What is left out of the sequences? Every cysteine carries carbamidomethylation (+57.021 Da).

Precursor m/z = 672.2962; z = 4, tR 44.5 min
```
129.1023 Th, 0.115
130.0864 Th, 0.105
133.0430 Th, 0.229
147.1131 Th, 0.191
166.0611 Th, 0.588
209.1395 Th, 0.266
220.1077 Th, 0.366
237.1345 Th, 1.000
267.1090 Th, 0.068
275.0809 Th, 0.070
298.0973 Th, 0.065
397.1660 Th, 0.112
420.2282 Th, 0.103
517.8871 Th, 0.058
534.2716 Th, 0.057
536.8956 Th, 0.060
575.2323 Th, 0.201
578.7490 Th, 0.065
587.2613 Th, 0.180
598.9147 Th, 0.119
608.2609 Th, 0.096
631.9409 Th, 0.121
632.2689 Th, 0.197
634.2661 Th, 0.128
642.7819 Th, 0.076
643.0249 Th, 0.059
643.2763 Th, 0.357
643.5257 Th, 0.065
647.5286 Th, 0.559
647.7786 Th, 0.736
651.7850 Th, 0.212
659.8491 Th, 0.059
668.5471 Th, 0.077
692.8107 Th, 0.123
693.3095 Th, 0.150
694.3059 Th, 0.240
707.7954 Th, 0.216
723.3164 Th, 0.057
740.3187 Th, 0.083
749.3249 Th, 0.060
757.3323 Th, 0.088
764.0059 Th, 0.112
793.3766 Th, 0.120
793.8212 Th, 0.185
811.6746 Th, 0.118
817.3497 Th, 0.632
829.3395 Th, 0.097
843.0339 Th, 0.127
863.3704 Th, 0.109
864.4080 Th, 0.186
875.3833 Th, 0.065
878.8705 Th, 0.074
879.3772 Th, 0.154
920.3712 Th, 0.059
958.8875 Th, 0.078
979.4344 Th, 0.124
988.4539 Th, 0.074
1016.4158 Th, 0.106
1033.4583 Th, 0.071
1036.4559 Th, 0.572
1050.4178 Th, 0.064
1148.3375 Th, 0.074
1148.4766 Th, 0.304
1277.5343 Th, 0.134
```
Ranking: {"VHCSAGRVCEIDEHGDAVCNCIK": 0.99}
Chemical formula: C106H172N36O38S4; Calculated mass: 2685.1516 Da; Cleavages seen: 14 of 22; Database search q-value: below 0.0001; Source protein: SPARC (LOC113493345, A0A7E5VFQ8); Precursor neutral mass: 2685.156 Da; Residues the ladder does not order: S4-E10, I11-D12, C21-I22
Assignments: 129.1023 = y1-H2O; 130.0864 = y1-NH3; 133.0430 = imm. C(cam); 147.1131 = y1; 209.1395 = a2; 237.1345 = b2; 267.1090 = int EH; 275.0809 = int CN; 298.0973 = int HC; 397.1660 = b3; 420.2282 = y3; 534.2716 = y4; 578.7490 = b10^2; 587.2613 = y10^2; 608.2609 = b16^3; 631.9409 = b17^3; 642.7819 = y11-H2O^2; 643.2763 = y11-NH3^2; 647.5286 = y22^4; 647.7786 = y22^4 M+1; 651.7850 = y11^2; 692.8107 = b12^2; 693.3095 = b12^2 M+1; 694.3059 = y5; 757.3323 = b13^2; 764.0059 = y20^3; 793.3766 = y6; 817.3497 = y21^3; 864.4080 = y7; 979.4344 = y8; 1036.4559 = y9

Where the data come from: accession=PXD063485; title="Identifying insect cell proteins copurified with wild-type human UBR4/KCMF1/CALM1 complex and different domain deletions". Source organism: Trichoplusia ni. Sample conditions: strain: High Five cells; material: purified recombinant human UBR4/KCMF1/CALM1 complex with copurified insect proteins; extract: HisTrap affinity and size-exclusion purification. Digestion protease: trypsin. Instrument: Orbitrap Exploris 480, HCD.